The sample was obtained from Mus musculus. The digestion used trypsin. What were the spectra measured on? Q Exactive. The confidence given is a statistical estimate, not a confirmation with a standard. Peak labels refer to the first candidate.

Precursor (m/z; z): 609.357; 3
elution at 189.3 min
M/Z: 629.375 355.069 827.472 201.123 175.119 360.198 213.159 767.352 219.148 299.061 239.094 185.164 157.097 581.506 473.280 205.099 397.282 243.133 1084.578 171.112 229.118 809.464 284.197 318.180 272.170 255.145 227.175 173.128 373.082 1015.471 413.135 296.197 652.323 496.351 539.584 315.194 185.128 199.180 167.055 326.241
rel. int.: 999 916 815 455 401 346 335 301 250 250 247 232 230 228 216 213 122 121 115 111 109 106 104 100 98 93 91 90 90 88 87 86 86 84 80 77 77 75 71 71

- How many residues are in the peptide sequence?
  Its length is 16 residues.

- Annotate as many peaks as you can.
  629.375,y(5)
827.472,y(7)
201.123,internal VE-CO
175.119,y(1)
213.159,b(2)
185.164,a(2)
397.282,b(4)
1084.578,y(9)
171.112,internal AV
229.118,internal VE
809.464,y(7)-H2O
284.197,internal LAV
318.180,internal AVF
272.170,y(2)
255.145,y(2)-NH3
227.175,internal LL
496.351,b(5)
315.194,y(5)++
185.128,internal LA
199.180,internal LL-CO
326.241,b(3)

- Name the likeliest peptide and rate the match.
  VLLAVFVEQPTPFLPR
Certainty: confident, 99%